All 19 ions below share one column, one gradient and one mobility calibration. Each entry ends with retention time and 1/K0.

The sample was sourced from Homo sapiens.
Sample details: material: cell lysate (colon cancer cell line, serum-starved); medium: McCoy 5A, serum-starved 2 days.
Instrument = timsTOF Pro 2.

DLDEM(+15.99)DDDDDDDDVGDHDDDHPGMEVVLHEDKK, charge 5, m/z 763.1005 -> 1/K0 0.961, RT 24.3 min
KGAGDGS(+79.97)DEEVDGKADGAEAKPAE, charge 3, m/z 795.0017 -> 1/K0 0.877, RT 11.3 min
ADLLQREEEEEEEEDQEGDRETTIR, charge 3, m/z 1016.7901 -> 1/K0 1.118, RT 25.0 min
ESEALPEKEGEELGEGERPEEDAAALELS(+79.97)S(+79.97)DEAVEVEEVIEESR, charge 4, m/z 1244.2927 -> 1/K0 1.023, RT 48.9 min
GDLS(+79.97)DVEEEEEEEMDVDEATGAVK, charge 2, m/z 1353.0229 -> 1/K0 1.289, RT 42.0 min
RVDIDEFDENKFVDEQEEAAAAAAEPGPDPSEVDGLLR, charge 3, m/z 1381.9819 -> 1/K0 1.216, RT 44.1 min
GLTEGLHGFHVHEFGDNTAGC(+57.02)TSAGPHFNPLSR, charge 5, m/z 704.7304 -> 1/K0 0.999, RT 32.5 min
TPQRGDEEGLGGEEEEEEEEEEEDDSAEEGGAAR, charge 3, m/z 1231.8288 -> 1/K0 1.082, RT 21.7 min
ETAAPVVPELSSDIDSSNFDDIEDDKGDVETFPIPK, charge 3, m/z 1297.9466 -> 1/K0 1.155, RT 47.4 min
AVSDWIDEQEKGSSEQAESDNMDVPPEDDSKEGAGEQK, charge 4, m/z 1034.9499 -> 1/K0 0.942, RT 28.3 min
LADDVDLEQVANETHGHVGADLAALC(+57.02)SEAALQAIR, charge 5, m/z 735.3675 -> 1/K0 1.034, RT 45.7 min
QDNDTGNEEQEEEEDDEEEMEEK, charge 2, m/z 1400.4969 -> 1/K0 1.276, RT 19.0 min
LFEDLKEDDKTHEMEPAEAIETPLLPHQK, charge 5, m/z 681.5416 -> 1/K0 0.957, RT 35.2 min
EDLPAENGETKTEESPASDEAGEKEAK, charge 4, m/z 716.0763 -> 1/K0 0.955, RT 14.3 min
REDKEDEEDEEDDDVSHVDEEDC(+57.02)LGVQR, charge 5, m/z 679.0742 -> 1/K0 0.841, RT 20.8 min
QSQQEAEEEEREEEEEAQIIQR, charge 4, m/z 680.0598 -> 1/K0 0.909, RT 24.5 min
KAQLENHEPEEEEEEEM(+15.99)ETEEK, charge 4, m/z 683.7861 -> 1/K0 0.858, RT 13.2 min
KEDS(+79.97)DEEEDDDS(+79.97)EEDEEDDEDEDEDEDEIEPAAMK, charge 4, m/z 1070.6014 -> 1/K0 1.042, RT 32.0 min
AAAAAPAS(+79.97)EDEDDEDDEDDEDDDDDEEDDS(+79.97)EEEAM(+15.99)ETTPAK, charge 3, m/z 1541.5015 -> 1/K0 1.173, RT 27.3 min